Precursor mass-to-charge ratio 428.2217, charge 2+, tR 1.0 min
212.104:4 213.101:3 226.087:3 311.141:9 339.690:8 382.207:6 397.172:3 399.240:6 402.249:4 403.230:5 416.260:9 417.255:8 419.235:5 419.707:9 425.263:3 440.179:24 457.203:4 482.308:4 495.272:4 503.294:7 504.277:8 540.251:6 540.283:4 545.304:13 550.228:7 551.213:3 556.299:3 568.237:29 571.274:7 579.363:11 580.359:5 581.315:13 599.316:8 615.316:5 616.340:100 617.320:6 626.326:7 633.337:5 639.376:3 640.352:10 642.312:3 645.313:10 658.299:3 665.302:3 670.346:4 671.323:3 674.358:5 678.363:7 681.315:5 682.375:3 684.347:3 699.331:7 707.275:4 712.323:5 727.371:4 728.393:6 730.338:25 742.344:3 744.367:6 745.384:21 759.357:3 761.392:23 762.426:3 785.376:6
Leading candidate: QE[Dehydrated]AEQLR [50%]
Neutral mass: 854.429 Da
Fragment ions: 212.10: a(2), 399.24: y(3)-NH3, 416.26: y(3), 419.71: precursor-NH3++, 440.18: b(4), 545.30: y(4), 550.23: b(5)-H2O, 551.21: b(5)-NH3, 568.24: b(5), 599.32: y(5)-NH3, 616.34: y(5), 681.32: b(6), 727.37: y(6)

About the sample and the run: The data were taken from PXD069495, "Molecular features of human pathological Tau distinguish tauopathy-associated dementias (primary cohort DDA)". The sample was obtained from Homo sapiens. Experimental condition: material: cerebral cortex; clinical group: chronic traumatic encephalopathy; extract: sarkosyl-insoluble fraction. For digestion, trypsin was used. Acquisition instrument: timsTOF Pro.